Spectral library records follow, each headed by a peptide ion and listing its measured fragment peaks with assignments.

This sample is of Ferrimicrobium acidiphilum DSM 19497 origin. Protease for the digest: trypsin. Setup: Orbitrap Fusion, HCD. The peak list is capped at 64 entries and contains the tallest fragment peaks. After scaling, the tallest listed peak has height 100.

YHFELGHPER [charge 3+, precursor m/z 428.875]
(115.086 : 5)
(116.478 : 4)
(119.791 : 5)
(120.081 : 16) Imm-F
(136.016 : 6)
(136.076 : 18) Imm-Y
(137.021 : 6)
(152.056 : 6)
(157.133 : 6)
(166.062 : 13)
(169.134 : 6)
(175.119 : 26) y1
(201.110 : 13) y3(2+)
(232.141 : 10)
(249.124 : 14) int FE-CO
(269.641 : 14) y4(2+)
(273.135 : 15) a2
(277.117 : 19) int FE
(284.103 : 18)
(285.137 : 9) int HF
(301.130 : 49) b2
(347.177 : 10)
(354.694 : 15) y6(2+)
(359.031 : 14)
(374.523 : 63) y9(3+)
(379.176 : 10)
(401.216 : 100) y3
(417.199 : 9)
(419.216 : 11) y7(2+)
(492.750 : 45) y8(2+)
(495.285 : 17)
(495.783 : 18)
(538.276 : 9) y4
(561.283 : 8) y9(2+)
(584.285 : 16)
(595.296 : 31) y5
(608.795 : 10)
(708.382 : 28) y6
(747.345 : 20) b6
(837.434 : 10)
(871.938 : 9)
(984.475 : 10)
ID confidence: 0.99

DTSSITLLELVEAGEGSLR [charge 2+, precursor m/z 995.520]
(173.410 : 12)
(188.543 : 9)
(355.124 : 13)
(373.132 : 15) b4-H2O
(375.235 : 11) y3
(432.256 : 16) y4
(486.222 : 11) b5-H2O
(551.249 : 10)
(569.261 : 15)
(587.270 : 18) b6-H2O
(618.323 : 42) y6
(682.345 : 21)
(689.361 : 38) y7
(700.360 : 18) b7-H2O
(813.432 : 11) b8-H2O
(818.403 : 63) y8
(917.472 : 60) y9
(960.483 : 14) b9
(961.503 : 14)
(1030.552 : 59) y10
(1159.597 : 100) y11
(1211.982 : 11)
(1272.680 : 90) y12
(1385.750 : 30) y13
(1386.772 : 17)
(1486.814 : 65) y14
(1758.936 : 11)
(1987.902 : 10)
ID confidence: 0.99

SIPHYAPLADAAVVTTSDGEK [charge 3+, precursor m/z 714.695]
(171.148 : 2) int VV-CO
(173.128 : 7) a2
(173.392 : 8)
(187.070 : 4) int AD
(199.144 : 2) int VV
(201.123 : 6) b2
(235.119 : 2) int PH
(258.108 : 5) int ADA
(333.176 : 8) y3
(383.698 : 3) b7(2+)
(397.209 : 5) int PLAD
(426.243 : 3)
(433.214 : 5)
(440.240 : 4) b8(2+)
(448.205 : 5) y4
(468.242 : 3) y9(2+)
(468.734 : 5)
(469.227 : 6)
(475.758 : 5) b9(2+)
(503.244 : 2)
(504.249 : 5)
(524.270 : 2) b10-H2O(2+)
(533.273 : 42) b10(2+)
(535.236 : 12) y5
(538.763 : 3)
(539.270 : 4) y11(2+)
(546.781 : 2)
(554.793 : 6)
(559.786 : 8) b11-H2O(2+)
(568.791 : 45) b11(2+)
(581.306 : 3)
(588.296 : 3)
(590.312 : 3)
(595.305 : 7) b12-H2O(2+)
(595.806 : 7) b12-H2O(2+) 13C
(598.299 : 4) b5
(604.310 : 26) b12(2+)
(636.285 : 25) y6
(639.850 : 2)
(644.836 : 3) b13-H2O(2+)
(651.332 : 2) b6-H2O
(653.843 : 9) b13(2+)
(669.337 : 12) b6
(679.359 : 3) int PHYAPL
(701.310 : 3)
(719.321 : 2) y7-H2O
(737.332 : 75) y7
(818.394 : 6) y8-H2O
(836.401 : 100) y8
(865.422 : 16)
(879.474 : 8) b8
(917.452 : 2) y9-H2O
(935.470 : 45) y9
(950.510 : 7) b9
(1006.505 : 21) y10
(1065.538 : 18) b10
(1068.476 : 2)
(1076.518 : 3)
(1077.534 : 5) y11
(1136.576 : 12) b11
(1189.607 : 2) b12-H2O
(1192.571 : 4) y12
(1207.610 : 27) b12
(1306.681 : 8) b13
ID confidence: 0.99